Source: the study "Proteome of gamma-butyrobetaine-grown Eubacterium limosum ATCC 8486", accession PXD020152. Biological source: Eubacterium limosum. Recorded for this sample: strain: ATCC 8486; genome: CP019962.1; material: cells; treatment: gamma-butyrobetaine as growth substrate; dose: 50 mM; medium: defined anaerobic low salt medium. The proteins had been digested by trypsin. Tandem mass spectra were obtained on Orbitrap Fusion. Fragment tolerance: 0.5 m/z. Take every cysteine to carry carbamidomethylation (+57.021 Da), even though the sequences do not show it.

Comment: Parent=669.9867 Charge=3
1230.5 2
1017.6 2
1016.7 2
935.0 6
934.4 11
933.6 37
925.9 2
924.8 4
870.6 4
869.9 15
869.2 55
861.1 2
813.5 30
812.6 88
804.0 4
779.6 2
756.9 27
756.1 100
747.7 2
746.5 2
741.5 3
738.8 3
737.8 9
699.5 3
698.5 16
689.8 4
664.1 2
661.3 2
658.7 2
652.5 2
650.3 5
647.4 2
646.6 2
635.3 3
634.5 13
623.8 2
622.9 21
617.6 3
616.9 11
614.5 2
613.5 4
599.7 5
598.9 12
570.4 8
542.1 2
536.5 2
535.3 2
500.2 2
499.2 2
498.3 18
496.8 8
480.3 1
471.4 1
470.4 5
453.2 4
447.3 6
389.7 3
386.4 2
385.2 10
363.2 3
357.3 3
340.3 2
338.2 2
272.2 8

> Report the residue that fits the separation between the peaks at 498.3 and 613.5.
Between the peaks lies a gap of 115.2, matching aspartate (D), for which the residue mass is 115.0.

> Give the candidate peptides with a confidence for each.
{"AAELLDQAGFVDKDGDGMR": "99%"}

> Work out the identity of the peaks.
[(272.2, "b3+"), (357.3, "a4+"), (363.2, "y3+"), (385.2, "b4+"), (386.4, "b4+ iso1"), (389.7, "y7++"), (447.3, "y8++"), (470.4, "a5+"), (496.8, "y9++"), (498.3, "b5+"), (499.2, "b5+ iso1"), (535.3, "y5+"), (570.4, "y10++"), (598.9, "y11++"), (613.5, "b6+"), (614.5, "b6+ iso1"), (616.9, "y17-H2O+++"), (622.9, "y17+++"), (634.5, "y12++"), (646.6, "y18+++"), (650.3, "y6+"), (664.1, "prec-H2O+++"), (698.5, "y13++"), (737.8, "b14++"), (741.5, "b7+"), (756.1, "y14++"), (812.6, "y15++"), (869.2, "y16++"), (933.6, "y17++")]

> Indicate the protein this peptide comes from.
ABC transporter substrate-binding protein (PTZ04_10060, A0ABT5URK6), residues 355 to 373; number of other genes with the same peptide: 2.

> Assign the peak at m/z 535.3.
m/z 535.3 = y5+; the last 5 residues (GDGMR), charge 1+.